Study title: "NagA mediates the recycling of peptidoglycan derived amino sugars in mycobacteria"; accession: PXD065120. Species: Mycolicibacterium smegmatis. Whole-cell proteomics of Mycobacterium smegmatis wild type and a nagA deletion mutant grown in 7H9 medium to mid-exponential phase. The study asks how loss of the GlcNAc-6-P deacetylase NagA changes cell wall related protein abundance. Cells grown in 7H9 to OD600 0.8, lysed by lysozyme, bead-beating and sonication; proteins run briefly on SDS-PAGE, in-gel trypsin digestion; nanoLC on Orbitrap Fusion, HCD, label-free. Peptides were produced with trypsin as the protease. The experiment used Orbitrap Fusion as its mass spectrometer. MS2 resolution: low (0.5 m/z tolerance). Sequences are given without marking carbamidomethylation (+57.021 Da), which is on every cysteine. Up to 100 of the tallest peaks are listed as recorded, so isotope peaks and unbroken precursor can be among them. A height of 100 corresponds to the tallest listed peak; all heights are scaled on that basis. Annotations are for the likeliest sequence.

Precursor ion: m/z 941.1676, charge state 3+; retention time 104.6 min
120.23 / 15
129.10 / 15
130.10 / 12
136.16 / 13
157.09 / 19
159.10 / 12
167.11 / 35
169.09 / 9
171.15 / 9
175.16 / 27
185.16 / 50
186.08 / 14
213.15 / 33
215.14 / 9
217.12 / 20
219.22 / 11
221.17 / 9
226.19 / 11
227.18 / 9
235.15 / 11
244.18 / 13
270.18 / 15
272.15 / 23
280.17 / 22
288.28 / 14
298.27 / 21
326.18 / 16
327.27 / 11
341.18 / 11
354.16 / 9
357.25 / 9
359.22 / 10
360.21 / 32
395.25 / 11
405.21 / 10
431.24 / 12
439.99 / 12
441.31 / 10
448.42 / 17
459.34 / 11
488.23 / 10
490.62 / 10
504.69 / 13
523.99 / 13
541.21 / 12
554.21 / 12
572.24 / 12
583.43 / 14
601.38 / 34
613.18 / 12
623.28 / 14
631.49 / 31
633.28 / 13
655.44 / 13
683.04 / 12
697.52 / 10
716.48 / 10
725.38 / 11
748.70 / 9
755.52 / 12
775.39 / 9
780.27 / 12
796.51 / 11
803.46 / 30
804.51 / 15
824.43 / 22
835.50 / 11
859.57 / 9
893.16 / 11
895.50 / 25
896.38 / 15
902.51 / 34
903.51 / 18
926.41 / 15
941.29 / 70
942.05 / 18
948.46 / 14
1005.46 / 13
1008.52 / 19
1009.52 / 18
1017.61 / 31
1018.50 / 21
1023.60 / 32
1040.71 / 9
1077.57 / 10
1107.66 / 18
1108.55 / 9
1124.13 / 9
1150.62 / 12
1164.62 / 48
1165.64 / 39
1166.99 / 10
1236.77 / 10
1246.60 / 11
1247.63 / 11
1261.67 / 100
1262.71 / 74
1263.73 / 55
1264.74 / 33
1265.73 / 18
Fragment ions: 157.09 [y1-H2O], 175.16 [y1], 221.17 [a2], 270.18 [y2-H2O], 288.28 [y2], 359.22 [y3], 448.42 [b9 2+], 488.23 [y4], 601.38 [y5], 631.49 [y11 2+], 716.48 [y6], 725.38 [b7], 803.46 [y7], 804.51 [y7 M+1], 824.43 [b8], 895.50 [b9], 896.38 [b9 M+1], 902.51 [y8], 903.51 [y8 M+1], 1008.52 [b10], 1017.61 [y9], 1018.50 [y9 M+1], 1107.66 [b11], 1108.55 [b11 M+1], 1164.62 [y10 or b12], 1261.67 [y11], 1262.71 [y11 M+1]
Match: FTGANPHVAIVGVPSLPFDVSDLEALR
How sure: firm, 99%
Other possibilities: none close
Precursor error: -0.0 ppm; Matched intensity: 37%; Backbone bonds with an ion: 15 of 26; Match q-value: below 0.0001; From protein: Anion-transporting ATPase (MSMEI_6034, I7GFH8); Protein positions: 337-363; Organism: Mycolicibacterium smegmatis; Neutral mass: 2820.481 Da